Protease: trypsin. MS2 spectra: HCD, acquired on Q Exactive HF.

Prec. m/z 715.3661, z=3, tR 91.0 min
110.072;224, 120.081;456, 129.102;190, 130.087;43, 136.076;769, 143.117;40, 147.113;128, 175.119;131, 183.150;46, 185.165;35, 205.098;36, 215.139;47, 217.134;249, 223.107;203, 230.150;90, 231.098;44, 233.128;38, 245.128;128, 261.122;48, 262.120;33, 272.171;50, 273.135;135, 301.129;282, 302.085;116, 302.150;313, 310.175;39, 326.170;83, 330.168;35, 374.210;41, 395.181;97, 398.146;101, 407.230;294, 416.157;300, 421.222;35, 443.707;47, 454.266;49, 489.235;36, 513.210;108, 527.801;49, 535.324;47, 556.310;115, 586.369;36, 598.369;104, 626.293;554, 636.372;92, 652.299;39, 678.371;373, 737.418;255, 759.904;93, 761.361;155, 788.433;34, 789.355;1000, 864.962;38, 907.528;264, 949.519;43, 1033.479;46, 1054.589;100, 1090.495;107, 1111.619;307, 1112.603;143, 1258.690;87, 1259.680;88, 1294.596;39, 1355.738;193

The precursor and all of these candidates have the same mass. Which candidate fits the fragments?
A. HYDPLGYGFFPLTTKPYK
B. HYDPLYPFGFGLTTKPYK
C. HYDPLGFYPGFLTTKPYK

Which one? B, HYDPLYPFGFGLTTKPYK. A count of matched b and y ions gives 13 for A, 27 for B and 16 for C.

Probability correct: 0.99
Labelled peaks: {"147.11": "y_1", "310.18": "y_2", "407.23": "y_3", "535.32": "y_4", "636.37": "y_5", "737.42": "y_6", "907.53": "y_8", "454.27": "y_8^2+", "1054.59": "y_9", "527.80": "y_9^2+", "1111.62": "y_10", "556.31": "y_10^2+", "1258.69": "y_11", "1355.74": "y_12", "678.37": "y_12^2+", "759.90": "y_13^2+", "864.96": "y_15^2+", "301.13": "b_2", "416.16": "b_3", "513.21": "b_4", "626.29": "b_5", "789.36": "b_6", "395.18": "b_6^2+", "443.71": "b_7^2+", "1033.48": "b_8", "1090.50": "b_9", "1294.60": "b_11", "129.10": "y_1-H2O", "130.09": "y_1-NH3", "398.15": "b_3-H2O", "273.14": "a_2", "761.36": "a_6", "205.10": "FG internal", "215.14": "LT internal", "217.13": "PF-CO internal", "230.15": "TK internal", "233.13": "YP-CO internal", "245.13": "PF internal", "261.12": "YP internal", "262.12": "GFG internal", "302.15": "PFG internal", "326.17": "DPL internal", "374.21": "PLY internal", "489.24": "YDPL internal", "110.07": "immonium H", "120.08": "immonium F", "136.08": "immonium Y"}